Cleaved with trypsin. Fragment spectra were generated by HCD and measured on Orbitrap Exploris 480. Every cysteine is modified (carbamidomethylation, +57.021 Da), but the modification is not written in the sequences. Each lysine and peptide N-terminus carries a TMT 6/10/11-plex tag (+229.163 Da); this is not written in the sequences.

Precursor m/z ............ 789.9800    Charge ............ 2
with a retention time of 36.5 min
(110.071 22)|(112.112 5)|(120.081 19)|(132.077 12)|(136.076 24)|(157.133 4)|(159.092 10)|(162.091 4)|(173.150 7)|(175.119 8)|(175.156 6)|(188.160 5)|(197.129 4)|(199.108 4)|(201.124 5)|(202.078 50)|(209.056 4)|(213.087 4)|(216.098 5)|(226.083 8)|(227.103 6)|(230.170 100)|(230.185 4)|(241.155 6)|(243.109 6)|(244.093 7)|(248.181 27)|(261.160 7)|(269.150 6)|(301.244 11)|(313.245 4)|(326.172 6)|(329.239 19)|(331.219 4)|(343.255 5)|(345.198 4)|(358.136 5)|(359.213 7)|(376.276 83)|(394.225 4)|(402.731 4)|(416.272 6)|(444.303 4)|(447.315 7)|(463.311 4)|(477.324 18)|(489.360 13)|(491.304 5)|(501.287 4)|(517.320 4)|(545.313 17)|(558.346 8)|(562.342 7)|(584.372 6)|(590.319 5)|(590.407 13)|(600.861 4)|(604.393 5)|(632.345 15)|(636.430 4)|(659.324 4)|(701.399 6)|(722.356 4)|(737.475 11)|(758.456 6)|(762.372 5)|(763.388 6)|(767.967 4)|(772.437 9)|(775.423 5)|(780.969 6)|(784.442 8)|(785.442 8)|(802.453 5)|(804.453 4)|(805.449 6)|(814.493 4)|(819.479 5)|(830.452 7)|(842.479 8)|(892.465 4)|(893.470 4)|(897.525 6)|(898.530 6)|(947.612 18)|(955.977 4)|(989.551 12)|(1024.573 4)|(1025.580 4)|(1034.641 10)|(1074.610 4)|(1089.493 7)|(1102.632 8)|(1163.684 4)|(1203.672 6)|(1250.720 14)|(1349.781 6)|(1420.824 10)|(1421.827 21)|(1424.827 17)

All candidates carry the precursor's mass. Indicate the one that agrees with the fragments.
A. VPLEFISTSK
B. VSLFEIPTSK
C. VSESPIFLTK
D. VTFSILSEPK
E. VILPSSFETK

Candidate C, VSESPIFLTK.

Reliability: 99%
Fragment matches: 120.081: Imm-F; 230.170: whole tag; 301.244: a1; 329.239: b1; 376.276: y1; 416.272: b2; 477.324: y2; 517.320: a3; 545.313: b3; 590.407: y3; 632.345: b4; 737.475: y4; 780.969: precursor-H2O 2+; 814.493: a6; 842.479: b6; 947.612: y6; 989.551: b7; 1034.641: y7; 1102.632: b8; 1163.684: y8; 1203.672: b9; 1250.720: y9